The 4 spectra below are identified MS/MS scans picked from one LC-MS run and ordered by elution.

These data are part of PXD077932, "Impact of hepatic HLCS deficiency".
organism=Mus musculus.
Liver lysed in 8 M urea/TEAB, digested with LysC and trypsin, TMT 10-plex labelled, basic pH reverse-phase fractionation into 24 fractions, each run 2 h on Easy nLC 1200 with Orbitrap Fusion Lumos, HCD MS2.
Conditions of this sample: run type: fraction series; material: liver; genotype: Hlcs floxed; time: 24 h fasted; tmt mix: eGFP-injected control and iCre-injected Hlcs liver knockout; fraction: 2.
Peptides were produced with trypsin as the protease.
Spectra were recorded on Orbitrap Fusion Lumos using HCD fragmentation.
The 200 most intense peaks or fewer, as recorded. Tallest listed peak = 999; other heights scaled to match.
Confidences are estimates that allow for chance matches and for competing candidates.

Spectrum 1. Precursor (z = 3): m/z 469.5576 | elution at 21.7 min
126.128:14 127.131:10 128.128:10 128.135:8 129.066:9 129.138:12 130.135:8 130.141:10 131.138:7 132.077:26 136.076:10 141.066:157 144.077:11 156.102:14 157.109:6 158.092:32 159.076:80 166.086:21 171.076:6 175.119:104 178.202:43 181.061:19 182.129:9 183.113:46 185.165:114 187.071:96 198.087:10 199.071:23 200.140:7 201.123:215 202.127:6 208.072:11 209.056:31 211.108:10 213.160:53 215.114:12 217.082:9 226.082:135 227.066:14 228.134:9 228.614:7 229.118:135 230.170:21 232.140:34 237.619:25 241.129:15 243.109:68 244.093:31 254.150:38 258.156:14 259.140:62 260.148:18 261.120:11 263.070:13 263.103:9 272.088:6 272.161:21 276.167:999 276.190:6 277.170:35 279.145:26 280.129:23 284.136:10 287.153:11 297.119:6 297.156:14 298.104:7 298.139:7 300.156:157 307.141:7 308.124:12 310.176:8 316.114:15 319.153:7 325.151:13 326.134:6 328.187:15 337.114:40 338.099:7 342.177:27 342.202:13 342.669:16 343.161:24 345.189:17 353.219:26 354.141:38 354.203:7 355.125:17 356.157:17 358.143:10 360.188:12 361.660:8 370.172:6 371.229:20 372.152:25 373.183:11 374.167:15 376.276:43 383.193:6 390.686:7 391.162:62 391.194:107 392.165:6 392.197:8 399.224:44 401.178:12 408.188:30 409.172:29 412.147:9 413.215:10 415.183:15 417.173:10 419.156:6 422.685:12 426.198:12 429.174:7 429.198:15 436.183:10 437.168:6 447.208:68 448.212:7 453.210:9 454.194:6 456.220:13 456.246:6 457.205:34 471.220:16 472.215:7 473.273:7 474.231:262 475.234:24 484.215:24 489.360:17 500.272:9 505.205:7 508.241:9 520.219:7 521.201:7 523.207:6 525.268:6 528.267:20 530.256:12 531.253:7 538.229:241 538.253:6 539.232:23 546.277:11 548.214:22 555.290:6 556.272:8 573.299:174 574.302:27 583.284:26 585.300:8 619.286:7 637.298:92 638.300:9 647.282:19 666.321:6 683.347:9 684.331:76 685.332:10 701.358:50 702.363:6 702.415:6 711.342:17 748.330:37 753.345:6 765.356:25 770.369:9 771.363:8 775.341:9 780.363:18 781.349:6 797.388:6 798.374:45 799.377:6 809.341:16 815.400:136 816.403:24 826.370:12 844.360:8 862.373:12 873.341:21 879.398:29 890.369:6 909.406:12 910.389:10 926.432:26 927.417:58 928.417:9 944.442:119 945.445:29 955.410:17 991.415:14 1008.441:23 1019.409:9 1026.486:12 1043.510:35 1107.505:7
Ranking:
1) ADIVENQVM(+15.99)DTR (99%)
PTMs: oxidation on M9 | Chemical formula: C56H95N17O23S | Calculated mass: 1405.6507 Da | Measured neutral mass: 1405.651 Da
Fragment matches: y2 276.167, y4-CH4SO 474.231, y4 538.229, internal DI-CO 201.123, y5-CH4SO 573.299, b3 300.156, y7-CH4SO 815.400, internal EN-H2O 226.082, internal DI 229.118, y8-CH4SO 944.442, internal IV-CO 185.165, y3 391.194, y1 175.119, b2 187.071, y5 637.298, a2 159.076, internal NQ 243.109, y2-NH3 259.140, internal IV 213.160, y6-CH4SO 701.358, b4 399.224, internal ENQ-H2O 354.141, y6-NH3 748.330, y9-CH4SO 1043.510, y2+i 277.170, y1-NH3 158.092, internal EN 244.093, y8-CH4SO+i 945.445, y7 879.398, internal NQV 342.177, y5-CH4SO+i 574.302, internal ENQ 372.152, y6 765.356, y7-CH4SO+i 816.403, y4-CH4SO+i 475.234, internal VEN 343.161, y4+i 539.232, internal DT-H2O 199.071, y8 1008.441, a3 272.161, a4 371.229, b5 528.267, internal VENQ 471.220, internal DIV 328.187, y3-NH3 374.167, reporter 126.128, y2-H2O 258.156, y8-NH3 991.415, internal IVE 342.202, internal M(+15.99)D 263.070, internal VEN-H2O 325.151, y7-NH3 862.373, reporter 129.138, internal NQ-CO 215.114, y5-CH4SO^2 287.153, y3-H2O 373.183, reporter 130.141, reporter 127.131, reporter 128.128, internal DT 217.082, a5 500.272, internal QV 228.134, b7 770.369, y5+i 638.300, reporter 130.135, reporter 128.135, y3+i 392.197, y5^2 319.153, internal QV-CO 200.140, y5-H2O 619.286, y9 1107.505, reporter 131.138, y4-NH3 521.201, y4-H2O 520.219, y1-H2O 157.109, y6-CH4SO+i 702.363, internal DI-CO+i 202.127, b7-NH3 753.345, internal IVEN 456.246

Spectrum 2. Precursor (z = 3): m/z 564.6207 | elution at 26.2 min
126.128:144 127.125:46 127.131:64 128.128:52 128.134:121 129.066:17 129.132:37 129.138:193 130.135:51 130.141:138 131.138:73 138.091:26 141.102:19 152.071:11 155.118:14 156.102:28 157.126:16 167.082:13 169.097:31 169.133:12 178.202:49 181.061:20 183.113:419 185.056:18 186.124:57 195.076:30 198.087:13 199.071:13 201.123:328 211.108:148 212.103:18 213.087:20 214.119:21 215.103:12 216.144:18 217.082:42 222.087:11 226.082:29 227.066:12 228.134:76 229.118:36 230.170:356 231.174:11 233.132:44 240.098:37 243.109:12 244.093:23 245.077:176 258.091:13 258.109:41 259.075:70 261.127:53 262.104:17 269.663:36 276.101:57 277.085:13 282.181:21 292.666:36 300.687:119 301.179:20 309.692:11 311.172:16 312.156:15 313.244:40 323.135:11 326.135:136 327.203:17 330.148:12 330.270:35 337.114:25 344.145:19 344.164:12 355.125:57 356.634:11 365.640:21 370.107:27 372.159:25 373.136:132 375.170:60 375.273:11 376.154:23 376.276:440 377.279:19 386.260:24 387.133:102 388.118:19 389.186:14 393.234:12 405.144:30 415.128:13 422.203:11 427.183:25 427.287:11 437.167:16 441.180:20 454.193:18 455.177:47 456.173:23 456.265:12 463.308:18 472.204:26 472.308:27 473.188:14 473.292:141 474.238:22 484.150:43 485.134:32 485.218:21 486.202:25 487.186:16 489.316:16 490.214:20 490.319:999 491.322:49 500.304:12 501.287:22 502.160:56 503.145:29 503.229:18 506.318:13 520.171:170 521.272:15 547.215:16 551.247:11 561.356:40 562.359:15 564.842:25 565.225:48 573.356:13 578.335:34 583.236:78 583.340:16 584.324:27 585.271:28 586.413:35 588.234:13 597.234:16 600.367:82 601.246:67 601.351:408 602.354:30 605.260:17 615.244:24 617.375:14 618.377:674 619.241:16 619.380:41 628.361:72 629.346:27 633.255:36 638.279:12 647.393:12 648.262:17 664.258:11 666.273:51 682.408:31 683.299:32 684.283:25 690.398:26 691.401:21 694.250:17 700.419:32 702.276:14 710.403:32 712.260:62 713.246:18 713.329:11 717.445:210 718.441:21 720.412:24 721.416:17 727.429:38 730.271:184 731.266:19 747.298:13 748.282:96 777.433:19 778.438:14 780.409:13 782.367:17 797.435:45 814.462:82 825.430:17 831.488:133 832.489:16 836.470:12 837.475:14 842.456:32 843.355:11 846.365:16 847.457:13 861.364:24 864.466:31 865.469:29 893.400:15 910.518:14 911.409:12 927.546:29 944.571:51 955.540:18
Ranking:
1) EVDEQM(+15.99)LNVQNK(+229.16) (99%)
PTMs: oxidation on M6 and a TMT 6/10/11-plex tag on K12 | Chemical formula: C67[13C]4H119N18[15N]O26S | Calculated mass: 1690.8399 Da | Measured neutral mass: 1690.840 Da
Fragment matches: y2 490.319, y3 618.377, y1 376.276, y3-NH3 601.351, intact tag 230.170, a2 201.123, y4 717.445, reporter 129.138, b6-H2O 730.271, internal DE 245.077, internal DEQM(+15.99) 520.171, b2-H2O 211.108, reporter 126.128, y2-NH3 473.292, reporter 130.141, b3-H2O 326.135, y5 831.488, internal DEQ 373.136, reporter 128.134, internal EQM(+15.99)-H2O 387.133, b6 748.282, y5-NH3 814.462, y3-H2O 600.367, b5-H2O 583.236, internal LN 228.134, reporter 131.138, b5 601.246, reporter 127.131, internal M(+15.99)LN 375.170, internal NV-CO 186.124, internal QM(+15.99) 276.101, internal DEQ-H2O 355.125, internal M(+15.99)L 261.127, reporter 128.128, y6 944.571, reporter 130.135, y2+i 491.322, b4-H2O 455.177, reporter 127.125, internal M(+15.99)L-CO 233.132, internal DE-CO 217.082, internal EQ 258.109, y3+i 619.380, reporter 129.132, internal EQ-H2O 240.098, b2 229.118, y4-NH3 700.419, y3-NH3+i 602.354, internal EQM(+15.99) 405.144, y6-NH3 927.546, y2-H2O 472.308, internal VDEQ 472.204, b6-CH4SO 684.283, b7 861.364, internal M(+15.99)LNV 474.238, internal NV 214.119, y3-NH3^2 301.179, y1+i 377.279, b3 344.145, internal QM(+15.99)LN 503.229, internal LNV 327.203, y5+i 832.489, b4 473.188, internal QM(+15.99)L 389.186, b8-CH4SO 911.409, internal QN 243.109, internal VD 215.103, internal DE-H2O 227.066, y3^2 309.692, intact tag+i 231.174, b7-H2O 843.355

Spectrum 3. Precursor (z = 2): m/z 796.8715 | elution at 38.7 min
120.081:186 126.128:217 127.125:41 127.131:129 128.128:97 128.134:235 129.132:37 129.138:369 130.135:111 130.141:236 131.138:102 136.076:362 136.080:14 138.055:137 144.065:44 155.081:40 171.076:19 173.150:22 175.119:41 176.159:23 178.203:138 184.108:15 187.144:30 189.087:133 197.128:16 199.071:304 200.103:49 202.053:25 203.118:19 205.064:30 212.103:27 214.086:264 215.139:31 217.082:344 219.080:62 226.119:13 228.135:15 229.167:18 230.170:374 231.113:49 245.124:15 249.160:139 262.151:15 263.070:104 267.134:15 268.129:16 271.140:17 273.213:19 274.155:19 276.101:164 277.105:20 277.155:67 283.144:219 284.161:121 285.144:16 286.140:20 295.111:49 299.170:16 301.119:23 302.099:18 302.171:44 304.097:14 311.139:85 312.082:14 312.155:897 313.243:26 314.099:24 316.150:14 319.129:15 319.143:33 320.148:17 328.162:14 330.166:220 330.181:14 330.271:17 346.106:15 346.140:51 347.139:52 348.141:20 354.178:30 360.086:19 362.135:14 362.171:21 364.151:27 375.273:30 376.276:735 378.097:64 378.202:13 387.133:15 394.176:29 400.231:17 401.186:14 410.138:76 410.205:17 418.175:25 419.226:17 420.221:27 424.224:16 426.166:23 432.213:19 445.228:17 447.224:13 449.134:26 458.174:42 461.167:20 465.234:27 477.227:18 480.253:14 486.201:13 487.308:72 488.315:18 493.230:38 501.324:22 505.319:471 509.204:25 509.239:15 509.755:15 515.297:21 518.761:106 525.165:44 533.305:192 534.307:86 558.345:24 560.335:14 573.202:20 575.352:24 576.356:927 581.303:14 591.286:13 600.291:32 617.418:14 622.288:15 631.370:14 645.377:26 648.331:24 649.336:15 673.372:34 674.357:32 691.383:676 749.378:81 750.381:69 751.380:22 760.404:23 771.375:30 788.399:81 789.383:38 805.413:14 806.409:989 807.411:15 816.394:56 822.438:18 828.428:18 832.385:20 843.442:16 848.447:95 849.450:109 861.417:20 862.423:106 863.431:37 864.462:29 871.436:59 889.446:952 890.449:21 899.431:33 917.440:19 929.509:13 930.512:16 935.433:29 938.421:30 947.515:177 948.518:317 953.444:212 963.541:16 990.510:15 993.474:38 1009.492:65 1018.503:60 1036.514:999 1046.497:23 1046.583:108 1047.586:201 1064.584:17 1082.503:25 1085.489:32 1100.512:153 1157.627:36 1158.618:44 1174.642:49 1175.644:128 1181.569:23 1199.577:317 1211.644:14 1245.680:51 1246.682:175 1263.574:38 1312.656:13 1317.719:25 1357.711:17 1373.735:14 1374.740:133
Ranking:
1) DTLYFM(+15.99)DDAEK(+229.16) (99%)
PTMs: oxidation on M6 and a TMT 6/10/11-plex tag on K11 | Chemical formula: C67[13C]4H106N13[15N]O25S | Calculated mass: 1591.7279 Da | Measured neutral mass: 1591.728 Da
Fragment matches: y7-CH4SO 1036.514, y5 806.409, y6-CH4SO 889.446, y3 576.356, b3-H2O 312.155, y1 376.276, y4 691.383, y2 505.319, intact tag 230.170, reporter 129.138, Y immonium 136.076, b2 217.082, y8-CH4SO 1199.577, b2-H2O 199.071, reporter 130.141, reporter 128.134, b3 330.166, internal YF-CO 283.144, reporter 126.128, y6 953.444, F immonium 120.081, y7 1100.512, internal LY-CO 249.160, a2 189.087, reporter 127.131, reporter 130.135, internal M(+15.99)D 263.070, reporter 131.138, reporter 128.128, internal YF 311.139, y5-H2O 788.399, internal FM(+15.99)D 410.138, y2-H2O 487.308, internal LY 277.155, internal M(+15.99)DD 378.097, internal FM(+15.99) 295.111, internal FM(+15.99)DD 525.165, a3 302.171, internal YFM(+15.99) 458.174, reporter 127.125, y8 1263.574, b4 493.230, y5-NH3 789.383, reporter 129.132, y4-H2O 673.372, y4-NH3 674.357, internal TL 215.139, internal TL-CO 187.144, y6-H2O 935.433, a4 465.234, internal M(+15.99)DDA 449.134, y7-H2O 1082.503, y3-H2O 558.345, y6-CH4SO+i 890.449, internal YFM(+15.99)D 573.202, y6^2 477.227, y2-H2O+i 488.315, internal DDA 302.099, y6-CH4SO^2 445.228, internal TL-H2O 197.128, internal LYF 424.224, b5-H2O 622.288, y5+i 807.411, y9-CH4SO 1312.656, internal TLY 378.202

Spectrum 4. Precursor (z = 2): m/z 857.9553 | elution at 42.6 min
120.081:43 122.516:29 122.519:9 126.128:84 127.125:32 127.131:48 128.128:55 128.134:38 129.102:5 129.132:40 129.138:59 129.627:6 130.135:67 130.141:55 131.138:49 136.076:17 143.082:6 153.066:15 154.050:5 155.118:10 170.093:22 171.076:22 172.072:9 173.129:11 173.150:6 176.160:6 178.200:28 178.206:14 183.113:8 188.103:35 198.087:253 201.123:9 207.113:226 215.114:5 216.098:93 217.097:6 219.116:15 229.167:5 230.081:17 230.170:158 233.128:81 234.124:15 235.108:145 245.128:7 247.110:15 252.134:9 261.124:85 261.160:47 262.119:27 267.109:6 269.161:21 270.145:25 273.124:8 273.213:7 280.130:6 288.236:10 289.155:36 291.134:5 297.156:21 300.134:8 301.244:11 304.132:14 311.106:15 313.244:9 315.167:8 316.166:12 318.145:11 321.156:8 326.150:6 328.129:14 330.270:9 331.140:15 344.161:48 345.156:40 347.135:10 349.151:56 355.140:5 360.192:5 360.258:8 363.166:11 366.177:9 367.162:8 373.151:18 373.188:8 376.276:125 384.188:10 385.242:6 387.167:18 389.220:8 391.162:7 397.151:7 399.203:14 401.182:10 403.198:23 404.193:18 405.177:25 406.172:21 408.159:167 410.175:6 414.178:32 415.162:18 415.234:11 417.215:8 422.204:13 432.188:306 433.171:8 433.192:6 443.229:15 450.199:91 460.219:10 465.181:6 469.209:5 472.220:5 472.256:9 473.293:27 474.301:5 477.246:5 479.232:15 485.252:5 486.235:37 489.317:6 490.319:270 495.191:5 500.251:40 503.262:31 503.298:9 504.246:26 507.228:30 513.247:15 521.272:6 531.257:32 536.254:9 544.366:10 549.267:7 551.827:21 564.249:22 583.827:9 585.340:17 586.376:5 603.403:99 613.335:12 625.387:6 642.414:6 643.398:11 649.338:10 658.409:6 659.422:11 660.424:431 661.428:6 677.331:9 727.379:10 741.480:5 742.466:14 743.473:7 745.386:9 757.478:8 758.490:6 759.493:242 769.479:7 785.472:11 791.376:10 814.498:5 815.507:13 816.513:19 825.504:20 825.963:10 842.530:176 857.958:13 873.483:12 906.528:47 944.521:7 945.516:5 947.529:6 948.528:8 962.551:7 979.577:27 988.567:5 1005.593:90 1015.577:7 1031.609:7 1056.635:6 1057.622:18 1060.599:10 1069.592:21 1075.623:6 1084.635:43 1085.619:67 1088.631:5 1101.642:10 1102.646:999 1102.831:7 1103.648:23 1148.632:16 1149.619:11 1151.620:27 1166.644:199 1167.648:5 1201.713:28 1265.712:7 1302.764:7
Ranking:
1) SFNTVPYM(+15.99)VGINK(+229.16) (99%)
PTMs: oxidation on M8 and a TMT 6/10/11-plex tag on K13 | Chemical formula: C75[13C]4H124N17[15N]O22S | Calculated mass: 1713.8963 Da | Measured neutral mass: 1713.896 Da
Fragment matches: y8-CH4SO 1102.646, y4 660.424, b4-H2O 432.188, y2 490.319, internal NT-H2O 198.087, y5 759.493, a2 207.113, y8 1166.644, y6-CH4SO 842.530, internal PYM(+15.99) 408.159, intact tag 230.170, b2 235.108, y1 376.276, y3 603.403, internal NT 216.098, b4 450.199, y7-CH4SO 1005.593, internal PY 261.124, reporter 126.128, internal PY-CO 233.128, reporter 130.135, reporter 129.138, b3 349.151, reporter 128.128, reporter 130.141, reporter 131.138, reporter 127.131, y6 906.528, F immonium 120.081, reporter 129.132, internal FNT-H2O 345.156, reporter 128.134, internal NT-CO 188.103, b5-H2O 531.257, reporter 127.125, internal VPYM(+15.99) 507.228, y9-CH4SO 1201.713, y2-NH3 473.293, internal FN 262.119, y8-CH4SO+i 1103.648, internal PYM(+15.99)VG 564.249, internal NTV-H2O 297.156, y8-CH4SO^2 551.827, y7 1069.592, Y immonium 136.076, internal M(+15.99)V-CO 219.116, internal YM(+15.99) 311.106, internal M(+15.99)V 247.110, b3-H2O 331.140, internal FN-CO 234.124, internal M(+15.99)VG 304.132, y5-NH3 742.466, precursor^2 857.958, a4 422.204, internal TV-CO 173.129, y8-NH3 1149.619, internal FNT 363.166, y4-NH3 643.398, b7-H2O 791.376, y8^2 583.827, internal PYM(+15.99)VGI 677.331, internal TV 201.123, a3 321.156, internal M(+15.99)VGI 417.215, internal NTV 315.167, internal TV-H2O 183.113, b4-NH3 433.171, y9 1265.712, y10-CH4SO 1302.764, b5 549.267, y5-NH3+i 743.473, a5 521.272, y4+i 661.428, b4-H2O+i 433.192, y4-H2O 642.414, b2-H2O 217.097, internal YM(+15.99)V 410.175, y2-NH3+i 474.301, y3-NH3 586.376, y8+i 1167.648, internal VPY 360.192